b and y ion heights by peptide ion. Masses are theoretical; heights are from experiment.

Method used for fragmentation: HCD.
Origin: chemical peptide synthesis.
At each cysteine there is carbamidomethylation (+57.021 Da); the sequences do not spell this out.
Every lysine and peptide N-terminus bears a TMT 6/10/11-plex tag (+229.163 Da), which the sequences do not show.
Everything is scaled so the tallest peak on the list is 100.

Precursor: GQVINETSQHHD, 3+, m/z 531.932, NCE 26
  514.319 , 100 [b3]
  967.386 , 56 [y8]
  627.403 , 37 [b4]
  415.250 , 31 [b2]
  724.301 , 28 [y6]
  623.253 , 23 [y5]
  741.446 , 19 [b5]
  853.344 , 14 [y7]
  484.197 , 11 [y8++]
  870.488 , 10 [b6]
  362.654 , 7 [y6++]
  271.104 , 6 [y2]
  408.163 , 6 [y3]
  427.175 , 4 [y7++]

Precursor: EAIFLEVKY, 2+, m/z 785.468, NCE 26
  694.931 , 100 [b8++]
  1027.603 , 52 [y6]
  543.334 , 47 [b3]
  638.407 , 47 [y3]
  932.529 , 39 [b6]
  1211.724 , 32 [y8]
  767.450 , 30 [y4]
  359.213 , 27 [b1]
  690.402 , 27 [b4]
  880.534 , 24 [y5]
  1031.597 , 24 [b7]
  803.486 , 23 [b5]
  1140.687 , 21 [y7]
  430.250 , 20 [b2]
  539.339 , 18 [y2]
  182.081 , 3 [y1]

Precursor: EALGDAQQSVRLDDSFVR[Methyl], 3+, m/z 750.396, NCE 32
  767.902 , 100 [y13++]
  864.442 , 73 [b14++]
  522.303 , 64 [y4]
  715.382 , 63 [b5]
  189.135 , 51 [y1]
  865.441 , 40 [y7]
  806.928 , 34 [b13++]
  981.492 , 28 [b16++]
  1031.026 , 24 [b17++]
  637.330 , 23 [y5]
  945.987 , 20 [y17++]
  359.213 , 19 [b1]
  907.958 , 14 [b15++]
  914.478 , 12 [b7]
  430.250 , 10 [b2]
  543.334 , 10 [b3]
  732.384 , 10 [y12++]
  752.357 , 10 [y6]
  853.926 , 10 [y15++]
  692.873 , 8 [b11++]
  786.419 , 8 [b6]
  910.469 , 8 [y16++]
  668.354 , 4 [y11++]
  825.416 , 4 [y14++]
  1042.537 , 4 [b8]
  560.809 , 3 [y9++]
  604.325 , 3 [y10++]

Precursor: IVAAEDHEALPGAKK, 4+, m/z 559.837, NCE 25
  479.826 , 100 [y5++]
  571.887 , 49 [y7++]
  583.306 , 45 [b9++]
  547.788 , 41 [b8++]
  639.848 , 37 [b10++]
  636.408 , 32 [y8++]
  483.266 , 23 [b7++]
  536.368 , 19 [y6++]
  470.294 , 17 [y9+++]
  828.466 , 14 [b6]
  508.636 , 13 [y10+++]
  713.440 , 8 [b5]
  431.300 , 3 [y4++]
  376.276 , 2 [y1]
  513.360 , 2 [b3]
  584.397 , 2 [b4]
  704.937 , 2 [y9++]
  320.220 , 1 [y5+++]
  632.031 , 1 [y14+++]
  688.375 , 1 [b11++]
  762.451 , 1 [y10++]

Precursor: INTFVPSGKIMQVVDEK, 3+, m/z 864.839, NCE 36
  804.482 , 100 [b5]
  376.276 , 70 [y1]
  505.318 , 70 [y2]
  895.018 , 57 [y12++]
  705.413 , 53 [b4]
  343.254 , 47 [b1]
  701.927 , 33 [b9++]
  620.345 , 27 [y3]
  719.414 , 27 [y4]
  558.345 , 23 [b3]
  758.469 , 23 [b10++]
  818.482 , 23 [y5]
  823.989 , 23 [b11++]
  457.297 , 20 [b2]
  888.018 , 20 [b12++]
  1044.600 , 20 [b15++]
  944.553 , 13 [y13++]
  1077.581 , 13 [y7]
  1125.632 , 13 [y16++]
  937.552 , 10 [b13++]
  946.541 , 10 [y6]
  774.465 , 7 [y9++]
  802.976 , 7 [y10++]
  987.087 , 7 [b14++]
  1068.611 , 7 [y15++]
  846.492 , 3 [y11++]